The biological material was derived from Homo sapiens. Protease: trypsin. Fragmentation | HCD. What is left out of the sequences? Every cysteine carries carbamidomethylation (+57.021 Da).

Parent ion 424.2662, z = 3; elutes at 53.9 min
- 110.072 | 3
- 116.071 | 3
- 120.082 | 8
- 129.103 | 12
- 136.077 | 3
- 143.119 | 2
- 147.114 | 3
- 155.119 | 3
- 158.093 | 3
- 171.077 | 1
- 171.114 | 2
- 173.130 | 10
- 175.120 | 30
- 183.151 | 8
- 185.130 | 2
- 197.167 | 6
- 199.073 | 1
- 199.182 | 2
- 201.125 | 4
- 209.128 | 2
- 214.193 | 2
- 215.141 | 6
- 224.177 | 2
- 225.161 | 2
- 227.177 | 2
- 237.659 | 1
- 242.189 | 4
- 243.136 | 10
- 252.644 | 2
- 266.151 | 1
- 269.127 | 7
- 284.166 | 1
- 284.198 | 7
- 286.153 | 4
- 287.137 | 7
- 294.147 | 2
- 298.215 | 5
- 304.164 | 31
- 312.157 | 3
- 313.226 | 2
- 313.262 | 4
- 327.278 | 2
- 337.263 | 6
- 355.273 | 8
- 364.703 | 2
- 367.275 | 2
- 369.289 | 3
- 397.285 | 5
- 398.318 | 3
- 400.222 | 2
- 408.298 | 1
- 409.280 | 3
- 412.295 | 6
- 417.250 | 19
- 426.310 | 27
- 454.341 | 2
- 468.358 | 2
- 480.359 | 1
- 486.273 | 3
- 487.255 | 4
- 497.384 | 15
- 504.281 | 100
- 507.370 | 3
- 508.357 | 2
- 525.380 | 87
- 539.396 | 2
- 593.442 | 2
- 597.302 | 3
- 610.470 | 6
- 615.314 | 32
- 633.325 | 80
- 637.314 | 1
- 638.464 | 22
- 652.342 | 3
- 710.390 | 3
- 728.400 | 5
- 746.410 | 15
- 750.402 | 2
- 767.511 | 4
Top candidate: KLIAVLESIER
Est. probability: 0.99
Formula: C57H103N15O17
Monoisotopic mass: 1269.7656 Da
Error: +8.7 ppm
Backbone bonds with an ion: 9 of 10
Protein: E3 ubiquitin-protein ligase HECTD1 (HECTD1, Q9ULT8)
Residues: 967-977
Protein's organism: Homo sapiens
Measured neutral mass: 1269.777 Da
Stretches of unproven order: K1-L2
Peak annotations: y1 +R 175.120 | y2 +E 304.164 | y3 +I 417.250 | y3^2+ 209.128 | y4 +S 504.281 | y4^2+ 252.644 | y5 +E 633.325 | y6 +L 746.410 | b2 +KL 242.189 | b3 +I 355.273 | b4 +A 426.310 | b5 +V 525.380 | b6 +L 638.464 | b7 +E 767.511 | y1-NH3 158.093 | y2-H2O 286.153 | y2-NH3 287.137 | y3-NH3 400.222 | y4-H2O 486.273 | y4-NH3 487.255 | y5-H2O 615.314 | y6-H2O 728.400 | y6-H2O^2+ 364.703 | b2-H2O 224.177 | b2-NH3 225.161 | b3-H2O 337.263 | b4-H2O 408.298 | b4-NH3 409.280 | b5-H2O 507.370 | b5-NH3 508.357 | a2 214.193 | a3 327.278 | a4 398.318 | a5 497.384 | a6 610.470 | AV-CO internal 143.119 | AV internal 171.114 | SI-CO internal 173.130 | IA internal 185.130 | LI-CO internal 199.182 | SI internal 201.125 | LE-CO internal 215.141 | LI internal 227.177 | LE internal 243.136 | IAV internal 284.198 | LIA internal 298.215 | LIAV internal 397.285